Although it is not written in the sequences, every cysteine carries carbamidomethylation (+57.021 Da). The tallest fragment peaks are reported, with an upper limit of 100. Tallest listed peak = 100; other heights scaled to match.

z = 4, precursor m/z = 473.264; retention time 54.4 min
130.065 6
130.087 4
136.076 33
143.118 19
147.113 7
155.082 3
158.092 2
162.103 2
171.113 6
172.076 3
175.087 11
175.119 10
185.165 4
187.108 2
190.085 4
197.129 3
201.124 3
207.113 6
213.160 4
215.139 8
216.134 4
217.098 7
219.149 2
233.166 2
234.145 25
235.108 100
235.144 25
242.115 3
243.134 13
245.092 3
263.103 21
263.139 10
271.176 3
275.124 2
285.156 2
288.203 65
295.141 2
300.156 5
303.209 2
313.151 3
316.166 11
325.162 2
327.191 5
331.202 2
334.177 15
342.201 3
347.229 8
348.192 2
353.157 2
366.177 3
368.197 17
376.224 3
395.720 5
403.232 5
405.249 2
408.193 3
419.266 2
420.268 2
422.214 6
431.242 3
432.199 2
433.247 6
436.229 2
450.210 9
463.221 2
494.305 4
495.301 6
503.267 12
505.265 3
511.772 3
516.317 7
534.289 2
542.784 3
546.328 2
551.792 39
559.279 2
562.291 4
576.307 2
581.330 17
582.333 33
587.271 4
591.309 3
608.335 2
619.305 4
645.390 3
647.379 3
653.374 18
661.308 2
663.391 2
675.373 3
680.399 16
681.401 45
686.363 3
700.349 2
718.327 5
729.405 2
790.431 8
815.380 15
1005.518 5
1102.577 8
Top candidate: GIYVLEIPGSAHHLDLR [99%]
Modified residues: none
Elemental formula: C86H136N24O24
Theoretical neutral mass: 1889.0159 Da
Share of listed intensity explained: 41%
Bond coverage: 14 of 16
Residues the ladder does not order: G1-I2, G9-S10
What each peak is: imm Y 136.076, a2 143.118, y1-NH3 158.092, b2 171.113, y1 175.119, int(PGS) 242.115, y2-NH3 271.176, y2 288.203, int(PGSA) 313.151, b3-H2O 316.166, y5 2+ 327.191, b3 334.177, int(VLE) 342.201, int(GSAH) 353.157, int(HLD) 366.177, y10 3+ 368.197, int(IYV) 376.224, y6 2+ 395.720, y3 403.232, a4 405.249, y7 2+ 431.242, b4 433.247, int(PGSAH) 450.210, y9 2+ 503.267, int(YVLE) 505.265, y4 516.317, y10-H2O 2+ 542.784, b5 546.328, y10 2+ 551.792, int(PGSAHH) 587.271, y11 2+ 608.335, a6 647.379, y5 653.374, b6 675.373, y13 2+ 729.405, y6 790.431, y9 1005.518, y10 1102.577

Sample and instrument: Proteolysis: trypsin. The method of fragmentation was HCD.